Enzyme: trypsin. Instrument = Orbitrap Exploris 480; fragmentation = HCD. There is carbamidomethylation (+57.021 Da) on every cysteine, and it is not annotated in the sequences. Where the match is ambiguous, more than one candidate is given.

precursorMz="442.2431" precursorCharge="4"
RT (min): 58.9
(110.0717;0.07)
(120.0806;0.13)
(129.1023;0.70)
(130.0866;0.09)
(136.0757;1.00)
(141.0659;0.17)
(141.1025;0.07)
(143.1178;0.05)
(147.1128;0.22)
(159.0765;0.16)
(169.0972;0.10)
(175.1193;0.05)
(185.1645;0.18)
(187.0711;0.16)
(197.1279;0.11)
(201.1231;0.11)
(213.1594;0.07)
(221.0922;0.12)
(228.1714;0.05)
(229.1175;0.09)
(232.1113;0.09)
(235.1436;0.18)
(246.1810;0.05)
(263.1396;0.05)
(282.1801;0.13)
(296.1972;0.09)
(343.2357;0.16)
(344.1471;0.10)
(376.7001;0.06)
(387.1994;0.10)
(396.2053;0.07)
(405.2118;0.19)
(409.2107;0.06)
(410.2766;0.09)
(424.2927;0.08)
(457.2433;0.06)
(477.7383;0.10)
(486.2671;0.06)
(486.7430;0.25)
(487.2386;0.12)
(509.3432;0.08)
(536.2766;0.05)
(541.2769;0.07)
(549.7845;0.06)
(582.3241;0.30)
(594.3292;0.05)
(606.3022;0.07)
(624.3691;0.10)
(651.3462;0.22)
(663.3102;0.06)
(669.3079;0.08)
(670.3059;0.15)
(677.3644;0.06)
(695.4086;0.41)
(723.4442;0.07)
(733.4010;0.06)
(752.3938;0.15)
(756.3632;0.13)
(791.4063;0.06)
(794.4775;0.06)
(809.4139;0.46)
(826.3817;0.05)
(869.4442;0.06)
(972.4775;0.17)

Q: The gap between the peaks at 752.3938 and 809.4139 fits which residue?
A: The match is glycine (G): gap 57.0201, residue mass 57.0215.

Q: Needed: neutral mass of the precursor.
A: Subtract 1.00728 from the m/z and multiply the result by 4: 1764.943 Da.

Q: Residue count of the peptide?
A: 17 residues in total.

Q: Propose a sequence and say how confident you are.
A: ADVKPALVYGTGGKFDK
Estimated probability: 0.99

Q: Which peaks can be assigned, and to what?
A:
136.0757,immonium Y
129.1023,y1-H2O
809.4139,y8
695.4086,b7
582.3241,b6
486.7430,y9(2+)
651.3462,y6
147.1128,y1
405.2118,y8(2+)
185.1645,internal LV-CO
235.1436,internal VY-CO
972.4775,y9
187.0711,b2
159.0765,a2
752.3938,y7
282.1801,internal PAL
120.0806,immonium F
221.0922,internal YG
477.7383,y9-H2O(2+)
169.0972,internal PA
130.0866,y1-NH3
410.2766,internal KPAL
213.1594,internal LV
396.2053,y8-H2O(2+)
141.1025,internal PA-CO
794.4775,b8
791.4063,y8-H2O
409.2107,y3
376.7001,y7(2+)
536.2766,y10(2+)
228.1714,internal VK
263.1396,internal VY
594.3292,y5